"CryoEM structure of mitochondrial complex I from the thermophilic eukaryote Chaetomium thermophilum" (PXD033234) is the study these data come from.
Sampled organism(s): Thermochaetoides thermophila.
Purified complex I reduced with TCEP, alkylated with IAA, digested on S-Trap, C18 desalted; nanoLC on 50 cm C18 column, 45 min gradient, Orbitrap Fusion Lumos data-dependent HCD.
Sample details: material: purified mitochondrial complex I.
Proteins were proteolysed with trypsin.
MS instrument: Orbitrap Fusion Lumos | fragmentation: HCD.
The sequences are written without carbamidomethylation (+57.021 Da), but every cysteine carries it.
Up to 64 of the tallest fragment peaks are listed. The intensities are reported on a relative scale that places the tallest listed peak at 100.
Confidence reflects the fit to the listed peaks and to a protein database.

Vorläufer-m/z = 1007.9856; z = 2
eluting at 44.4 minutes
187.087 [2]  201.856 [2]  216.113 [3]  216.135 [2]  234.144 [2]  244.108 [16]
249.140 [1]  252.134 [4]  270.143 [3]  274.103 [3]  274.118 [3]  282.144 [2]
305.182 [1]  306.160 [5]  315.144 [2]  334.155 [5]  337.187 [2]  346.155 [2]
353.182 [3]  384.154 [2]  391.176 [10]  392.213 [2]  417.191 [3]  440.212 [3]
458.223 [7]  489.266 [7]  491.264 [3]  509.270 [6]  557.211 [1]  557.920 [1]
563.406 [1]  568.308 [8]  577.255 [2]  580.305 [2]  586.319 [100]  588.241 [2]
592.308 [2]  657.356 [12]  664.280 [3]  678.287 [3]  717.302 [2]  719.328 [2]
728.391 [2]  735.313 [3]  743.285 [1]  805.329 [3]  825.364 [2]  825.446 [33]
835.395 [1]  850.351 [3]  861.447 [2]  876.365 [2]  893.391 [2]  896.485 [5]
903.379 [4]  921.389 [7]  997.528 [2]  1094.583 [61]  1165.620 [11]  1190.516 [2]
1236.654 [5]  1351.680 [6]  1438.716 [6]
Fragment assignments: {"234.144": "y2", "305.182": "y3", "392.213": "y4", "489.266": "y5", "586.319": "y6", "657.356": "y7", "728.391": "y8", "825.446": "y9", "896.485": "y10", "997.528": "y11", "1094.583": "y12", "1165.620": "y13", "1236.654": "y14", "1351.680": "y15", "1438.716": "y16", "244.108": "b2", "391.176": "b3", "577.255": "b4", "850.351": "b7", "921.389": "b8", "1190.516": "b11", "216.135": "y2-H2O", "568.308": "y6-H2O", "903.379": "b8-H2O", "216.113": "a2", "893.391": "a8", "252.134": "int. APT-H2O", "270.143": "int. APT", "274.103": "int. SDA", "274.118": "int. WS", "282.144": "int. PPS", "306.160": "int. WF-CO", "334.155": "int. WF", "337.187": "int. PAAP", "353.182": "int. APPS", "440.212": "int. PPSAS", "509.270": "int. PTAPAA"}
Peptide: GWFWSDAAPTAPAAPPSASK
Certainty: very strong
Molecular formula: C94H131N23O27
Monoisotopic mass: 2013.9585 Da
Precursor error: -0.9 ppm
Backbone bonds with an ion: 17 of 19
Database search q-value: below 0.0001
Measured neutral mass: 2013.957 Da